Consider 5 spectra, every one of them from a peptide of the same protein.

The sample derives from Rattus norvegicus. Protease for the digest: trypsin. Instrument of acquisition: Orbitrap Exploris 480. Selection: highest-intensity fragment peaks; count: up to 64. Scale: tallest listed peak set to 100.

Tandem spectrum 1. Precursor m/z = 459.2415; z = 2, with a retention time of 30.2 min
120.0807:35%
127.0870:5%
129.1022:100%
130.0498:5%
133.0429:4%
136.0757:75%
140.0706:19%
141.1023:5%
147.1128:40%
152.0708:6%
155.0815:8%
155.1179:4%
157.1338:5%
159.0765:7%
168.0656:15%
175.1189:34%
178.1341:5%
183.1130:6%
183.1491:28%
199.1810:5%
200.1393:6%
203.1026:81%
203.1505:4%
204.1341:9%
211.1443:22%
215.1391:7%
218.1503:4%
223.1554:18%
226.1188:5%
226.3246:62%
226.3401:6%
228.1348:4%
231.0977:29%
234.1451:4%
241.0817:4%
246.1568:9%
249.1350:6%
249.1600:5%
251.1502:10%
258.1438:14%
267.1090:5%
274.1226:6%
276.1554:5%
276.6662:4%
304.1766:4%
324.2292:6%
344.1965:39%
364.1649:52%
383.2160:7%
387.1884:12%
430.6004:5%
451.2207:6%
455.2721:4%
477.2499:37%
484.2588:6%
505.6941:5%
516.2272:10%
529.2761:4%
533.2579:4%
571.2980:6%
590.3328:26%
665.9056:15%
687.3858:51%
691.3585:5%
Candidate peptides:
1. TEPLIC[Carbamidomethyl]GK (confident, 99%)
Fragment matches: 129.1022 [y1-H2O], 203.1026 [a2], 364.1649 [y3], 687.3858 [y6], 147.1128 [y1], 344.1965 [y6^2], 477.2499 [y4], 231.0977 [b2], 590.3328 [y5], 204.1341 [y2], 324.2292 [int. PLI], 484.2588 [int. PLIC[Carbamidomethyl]], 133.0429 [immonium C(cam)]

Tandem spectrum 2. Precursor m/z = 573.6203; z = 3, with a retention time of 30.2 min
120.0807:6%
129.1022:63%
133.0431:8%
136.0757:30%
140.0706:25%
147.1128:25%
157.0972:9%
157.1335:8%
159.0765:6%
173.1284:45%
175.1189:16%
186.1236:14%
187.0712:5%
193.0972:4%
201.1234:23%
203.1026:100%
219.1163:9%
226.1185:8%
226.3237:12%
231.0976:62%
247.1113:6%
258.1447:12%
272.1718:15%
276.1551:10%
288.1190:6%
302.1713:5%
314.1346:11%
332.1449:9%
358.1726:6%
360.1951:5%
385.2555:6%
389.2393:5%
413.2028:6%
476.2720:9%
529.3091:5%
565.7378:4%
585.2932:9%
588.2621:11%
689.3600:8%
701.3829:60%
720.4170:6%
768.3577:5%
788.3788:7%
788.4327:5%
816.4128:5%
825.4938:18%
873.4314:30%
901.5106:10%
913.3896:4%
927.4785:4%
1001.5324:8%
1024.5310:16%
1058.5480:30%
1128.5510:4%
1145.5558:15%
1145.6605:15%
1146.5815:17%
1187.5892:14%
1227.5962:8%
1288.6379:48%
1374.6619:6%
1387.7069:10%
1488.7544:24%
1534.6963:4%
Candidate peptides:
1. TETVTEGKGDPQSLEK (confident, 99%)
Fragment matches: 203.1026 [a2], 129.1022 [y1-H2O], 231.0976 [b2], 701.3829 [y6], 1288.6379 [y12], 173.1284 [int. TV-CO], 873.4314 [y8], 1058.5480 [y10], 147.1128 [y1], 1488.7544 [y14], 201.1234 [int. TV], 1187.5892 [y11], 186.1236 [int. GK], 258.1447 [y2-H2O], 314.1346 [b3-H2O], 276.1551 [y2], 1387.7069 [y13], 332.1449 [b3], 476.2720 [y4], 585.2932 [y11-H2O^2], 1001.5324 [y9], 226.1185 [int. PQ], 159.0765 [int. EG-CO], 288.1190 [int. TEG], 358.1726 [int. GKGD], 413.2028 [b4-H2O], 389.2393 [y3], 816.4128 [y7], 187.0712 [int. EG], 302.1713 [int. TVT]

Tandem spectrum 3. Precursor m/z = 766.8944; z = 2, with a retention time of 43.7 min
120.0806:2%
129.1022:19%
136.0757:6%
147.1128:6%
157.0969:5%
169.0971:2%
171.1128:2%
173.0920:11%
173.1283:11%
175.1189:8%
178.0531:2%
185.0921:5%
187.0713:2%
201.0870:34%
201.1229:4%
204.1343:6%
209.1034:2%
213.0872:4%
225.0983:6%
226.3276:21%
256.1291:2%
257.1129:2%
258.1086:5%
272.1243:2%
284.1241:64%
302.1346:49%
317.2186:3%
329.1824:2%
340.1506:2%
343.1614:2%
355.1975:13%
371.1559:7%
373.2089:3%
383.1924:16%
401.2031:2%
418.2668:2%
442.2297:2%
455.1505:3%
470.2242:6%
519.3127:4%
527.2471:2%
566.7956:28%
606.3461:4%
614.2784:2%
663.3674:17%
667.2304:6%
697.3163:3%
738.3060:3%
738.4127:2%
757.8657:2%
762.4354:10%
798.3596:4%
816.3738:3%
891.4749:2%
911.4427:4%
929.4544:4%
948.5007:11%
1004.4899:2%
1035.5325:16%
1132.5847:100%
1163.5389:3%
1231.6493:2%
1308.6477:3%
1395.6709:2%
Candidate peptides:
1. AETVPSGEVGSTTLGK (confident, 99%)
Fragment matches: 1132.5847 [y12], 284.1241 [b3-H2O], 302.1346 [b3], 201.0870 [b2], 566.7956 [y12^2], 129.1022 [y1-H2O], 663.3674 [y7], 383.1924 [b4-H2O], 1035.5325 [y11], 173.1283 [int. TV-CO], 173.0920 [a2], 948.5007 [y10], 762.4354 [y8], 371.1559 [int. PSGE], 147.1128 [y1], 204.1343 [y2], 470.2242 [int. PSGEV], 185.0921 [int. PS], 157.0969 [int. VG], 201.1229 [int. TV], 606.3461 [y6], 519.3127 [y5], 373.2089 [y8-NH3^2], 317.2186 [y3], 418.2668 [y4], 187.0713 [int. GE], 401.2031 [b4], 1231.6493 [y13], 527.2471 [int. PSGEVG], 891.4749 [y9], 171.1128 [int. LG], 343.1614 [int. GEVG]

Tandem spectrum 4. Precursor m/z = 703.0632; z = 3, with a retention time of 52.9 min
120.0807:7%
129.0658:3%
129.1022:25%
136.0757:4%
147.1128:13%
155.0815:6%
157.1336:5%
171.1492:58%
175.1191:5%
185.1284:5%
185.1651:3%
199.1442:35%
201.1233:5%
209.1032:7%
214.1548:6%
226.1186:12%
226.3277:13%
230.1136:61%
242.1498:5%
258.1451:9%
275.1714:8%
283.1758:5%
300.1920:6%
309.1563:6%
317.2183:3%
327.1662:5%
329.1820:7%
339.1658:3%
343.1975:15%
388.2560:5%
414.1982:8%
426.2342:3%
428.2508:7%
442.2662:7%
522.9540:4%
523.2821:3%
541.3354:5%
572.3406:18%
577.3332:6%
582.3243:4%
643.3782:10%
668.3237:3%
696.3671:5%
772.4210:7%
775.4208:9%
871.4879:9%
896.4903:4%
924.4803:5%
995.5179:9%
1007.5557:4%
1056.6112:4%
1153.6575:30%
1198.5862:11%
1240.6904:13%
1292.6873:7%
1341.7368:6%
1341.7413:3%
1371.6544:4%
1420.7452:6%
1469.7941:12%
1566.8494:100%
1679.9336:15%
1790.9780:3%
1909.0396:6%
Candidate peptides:
1. VVTQLPGATSPGKVEAPSLQK (confident, 99%)
Fragment matches: 1566.8494 [y16], 230.1136 [int. TQ], 171.1492 [a2], 199.1442 [b2], 1153.6575 [y11], 129.1022 [y1-H2O], 572.3406 [y5], 1679.9336 [y17], 343.1975 [int. TQL], 147.1128 [y1], 1240.6904 [y12], 1469.7941 [y15], 226.1186 [int. PGA], 643.3782 [y6], 871.4879 [y8], 258.1451 [y2-NH3], 775.4208 [y16-NH3^2], 414.1982 [int. PGATS], 275.1714 [y2], 772.4210 [y7], 329.1820 [int. VTQ], 428.2508 [b4], 442.2662 [int. VTQL], 577.3332 [y11^2], 214.1548 [int. QL-CO], 300.1920 [b3], 1341.7368 [y13], 1909.0396 [y19], 155.0815 [int. PG], 283.1758 [int. PGK], 541.3354 [b5], 242.1498 [int. QL], 327.1662 [int. PGAT], 201.1233 [int. VT], 388.2560 [y3], 582.3243 [int. PGKVEA], 1056.6112 [y10], 426.2342 [int. PSLQ], 1790.9780 [y18-NH3], 129.0658 [int. GA]

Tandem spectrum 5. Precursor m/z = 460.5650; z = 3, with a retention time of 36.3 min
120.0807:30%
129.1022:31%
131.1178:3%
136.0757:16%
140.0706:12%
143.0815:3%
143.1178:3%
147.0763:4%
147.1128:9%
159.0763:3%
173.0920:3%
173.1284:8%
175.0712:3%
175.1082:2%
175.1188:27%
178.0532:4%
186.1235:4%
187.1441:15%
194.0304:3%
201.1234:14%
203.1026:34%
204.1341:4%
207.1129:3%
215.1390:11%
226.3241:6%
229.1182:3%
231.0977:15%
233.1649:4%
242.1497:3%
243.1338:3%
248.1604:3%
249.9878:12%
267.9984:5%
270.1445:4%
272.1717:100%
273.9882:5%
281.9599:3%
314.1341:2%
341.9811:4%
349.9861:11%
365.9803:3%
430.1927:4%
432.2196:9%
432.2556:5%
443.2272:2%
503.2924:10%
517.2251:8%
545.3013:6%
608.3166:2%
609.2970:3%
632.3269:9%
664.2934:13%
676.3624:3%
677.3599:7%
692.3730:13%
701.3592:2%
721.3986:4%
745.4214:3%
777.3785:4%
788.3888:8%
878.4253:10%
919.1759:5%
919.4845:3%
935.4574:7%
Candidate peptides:
1. TETLFSGKEDPR (confident, 99%)
Fragment matches: 272.1717 [y2], 203.1026 [a2], 120.0807 [immonium F], 175.1188 [y1], 231.0977 [b2], 788.3888 [y7], 935.4574 [y8], 430.1927 [int. GKED], 314.1341 [b3-H2O], 701.3592 [y6]

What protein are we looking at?
G protein-regulated inducer of neurite outgrowth 1 (Gprin1, A0A8I6AJM0).

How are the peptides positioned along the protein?
TEPLICGK (132-139), TETLFSGKEDPR (375-386), TETVTEGKGDPQSLEK (438-453), AETVPSGEVGSTTLGK (478-493), VVTQLPGATSPGKVEAPSLQK (549-569).

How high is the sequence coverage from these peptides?
The sequence coverage is 73 of 914 residues, equal to 8%.